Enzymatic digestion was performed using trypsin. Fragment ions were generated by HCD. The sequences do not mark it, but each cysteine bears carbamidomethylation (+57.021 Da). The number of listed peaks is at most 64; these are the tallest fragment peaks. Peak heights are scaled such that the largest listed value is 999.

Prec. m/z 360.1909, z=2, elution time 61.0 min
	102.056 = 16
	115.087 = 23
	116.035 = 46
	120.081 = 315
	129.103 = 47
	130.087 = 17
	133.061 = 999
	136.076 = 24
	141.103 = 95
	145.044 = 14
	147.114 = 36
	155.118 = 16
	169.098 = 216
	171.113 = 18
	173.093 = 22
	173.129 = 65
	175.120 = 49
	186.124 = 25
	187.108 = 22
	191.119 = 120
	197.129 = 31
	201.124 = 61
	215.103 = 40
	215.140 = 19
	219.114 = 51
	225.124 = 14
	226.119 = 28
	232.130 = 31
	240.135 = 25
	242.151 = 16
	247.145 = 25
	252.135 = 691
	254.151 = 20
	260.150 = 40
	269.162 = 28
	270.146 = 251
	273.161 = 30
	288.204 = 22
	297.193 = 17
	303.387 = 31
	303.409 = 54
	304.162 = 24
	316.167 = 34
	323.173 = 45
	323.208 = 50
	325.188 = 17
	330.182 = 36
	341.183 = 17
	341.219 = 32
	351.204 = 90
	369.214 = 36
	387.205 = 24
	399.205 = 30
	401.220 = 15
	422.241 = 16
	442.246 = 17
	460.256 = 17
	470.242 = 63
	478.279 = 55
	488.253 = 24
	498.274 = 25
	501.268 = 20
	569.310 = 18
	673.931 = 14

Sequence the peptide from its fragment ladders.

Given a precursor m/z of 360.1909 and a charge of 2+, the neutral mass equals 718.367 Da.

y series, read from the C-terminus, beginning at water plus a proton (19.018):
y1 133.061: +114.043 = N
y2 232.130: +99.069 = V
y(n) 501.268: +269.138 = residues left unassigned
How far from the last y ion to MH+? 218.11 = a gap that may be A + F (this step gives no order)

From a start of one proton (1.007), the b ions read from the N-terminal end:
b2 219.114: +218.107 = a gap that may be A + F (this step gives no order)
b3 316.167: +97.053 = P
b4 387.205: +71.038 = A
b5 488.253: +101.048 = T
From the final b ion to the full peptide (MH+, water subtracted): 213.11 = a gap that may be G + R, or N + V (this step gives no order)

These steps get as far as <218.107>PATVN, leaving the gaps open.

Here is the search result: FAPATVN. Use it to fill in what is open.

FA weighs 218.106, for the gap of 218.107.
Whole peptide: calculated 718.365 Da, measured 718.367.

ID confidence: very likely, 95%
Annotated peaks: 116.04 [y(1)-NH3]; 120.08 [imm(F)]; 133.06 [y(1)]; 141.10 [internal AP-CO]; 169.10 [internal AP]; 173.09 [internal AT]; 173.13 [internal TV-CO]; 191.12 [a(2)]; 201.12 [internal TV]; 215.10 [y(2)-NH3]; 219.11 [b(2)]; 232.13 [y(2)]; 240.14 [internal APA]; 252.14 [internal PAT-H2O]; 270.15 [internal PAT]; 316.17 [b(3)]; 341.18 [internal APAT]; 369.21 [internal PATV]; 387.21 [b(4)]; 460.26 [a(5)]; 470.24 [b(5)-H2O]; 488.25 [b(5)]; 501.27 [y(5)]; 569.31 [b(6)-H2O]